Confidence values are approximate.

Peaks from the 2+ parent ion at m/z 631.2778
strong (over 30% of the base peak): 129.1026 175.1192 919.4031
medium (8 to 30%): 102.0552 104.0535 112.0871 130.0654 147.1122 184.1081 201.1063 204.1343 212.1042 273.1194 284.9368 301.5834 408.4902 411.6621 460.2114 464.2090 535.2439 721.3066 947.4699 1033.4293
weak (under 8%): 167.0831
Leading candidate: MPNPTGEASSDR (90%)
Mods: none
Elemental formula: C49H80N16O21S
Calculated monoisotopic mass: 1260.5405 Da
Precursor error: +0.5 ppm
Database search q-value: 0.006
Protein: HTH OST-type domain-containing protein (TPE_2335, S6A919)
Residues: 291-302
Neutral mass: 1260.541 Da
Residues whose order the peaks leave open: M1-N3, P4-T5, G6-E7, S9-D11
Peaks accounted for:
175.1192 y1 +R
464.2090 y4 +SSD
535.2439 y5 +A
721.3066 y7 +GE
919.4031 y9 +PT
460.2114 y9(2+)
273.1194 y2-17
201.1063 a2
184.1081 internal-PN-28
212.1042 internal-PN
102.0552 immonium E
104.0535 immonium M
112.0871 immonium R-17

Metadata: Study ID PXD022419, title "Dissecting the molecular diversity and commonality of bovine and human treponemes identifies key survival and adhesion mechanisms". Digestion protease: trypsin. The measurements were made on Q Exactive.